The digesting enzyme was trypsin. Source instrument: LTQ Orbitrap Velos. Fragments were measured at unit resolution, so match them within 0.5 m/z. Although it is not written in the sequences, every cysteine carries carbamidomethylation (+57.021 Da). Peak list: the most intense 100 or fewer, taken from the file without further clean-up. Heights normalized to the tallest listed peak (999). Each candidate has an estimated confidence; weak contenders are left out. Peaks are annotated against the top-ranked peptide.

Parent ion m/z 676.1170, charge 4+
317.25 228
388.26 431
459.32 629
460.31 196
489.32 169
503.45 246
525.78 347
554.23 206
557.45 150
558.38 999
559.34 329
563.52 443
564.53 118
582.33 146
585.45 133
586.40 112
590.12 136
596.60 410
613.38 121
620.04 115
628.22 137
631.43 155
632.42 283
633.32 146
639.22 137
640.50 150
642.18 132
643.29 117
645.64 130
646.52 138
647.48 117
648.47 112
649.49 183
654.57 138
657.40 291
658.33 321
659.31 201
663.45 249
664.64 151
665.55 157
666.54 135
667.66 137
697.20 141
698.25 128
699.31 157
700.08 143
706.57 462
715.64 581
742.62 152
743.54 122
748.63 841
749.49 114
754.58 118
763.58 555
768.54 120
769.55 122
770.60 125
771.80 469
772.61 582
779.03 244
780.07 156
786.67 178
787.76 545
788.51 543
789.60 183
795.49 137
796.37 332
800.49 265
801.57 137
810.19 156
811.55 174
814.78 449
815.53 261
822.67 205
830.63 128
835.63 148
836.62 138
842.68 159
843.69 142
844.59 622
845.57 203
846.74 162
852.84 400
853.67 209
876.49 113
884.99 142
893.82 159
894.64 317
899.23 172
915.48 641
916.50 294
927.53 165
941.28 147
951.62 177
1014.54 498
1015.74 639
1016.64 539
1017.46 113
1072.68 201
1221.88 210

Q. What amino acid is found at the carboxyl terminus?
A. Residue: lysine (K).

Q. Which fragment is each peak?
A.
- 317.25: y3 +GIK
- 388.26: y4 +A
- 459.32: y5 +A
- 558.38: y6 +V
- 800.49: y8 +EI
- 915.48: y9 +D
- 1014.54: y10 +V
- 771.80: y21^3
- 699.31: b6
- 706.57: b12^2
- 787.76: b13^2 +Y
- 844.59: b14^2 +I
- 951.62: b16^2 +VD
- 1072.68: b18^2 +EI
- 1221.88: b22^2
- 582.33: b5-H2O
- 796.37: b7-H2O
- 460.31: y5 13C
- 559.34: y6 13C
- 801.57: y8 13C
- 916.50: y9 13C

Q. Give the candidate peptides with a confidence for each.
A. EM(ox)LPIVDKPMIQYIVDEIVAAGIK (98%)

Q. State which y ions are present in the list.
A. y3, y4, y5, y6, y8, y9, y10 and y21.

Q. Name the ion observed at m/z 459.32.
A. The peak at m/z 459.32 is y5: the last 5 residues (AAGIK), charge 1+.

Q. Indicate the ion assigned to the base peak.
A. What appears at m/z 558.38 is y6, namely the last 6 residues (VAAGIK), charge 1+.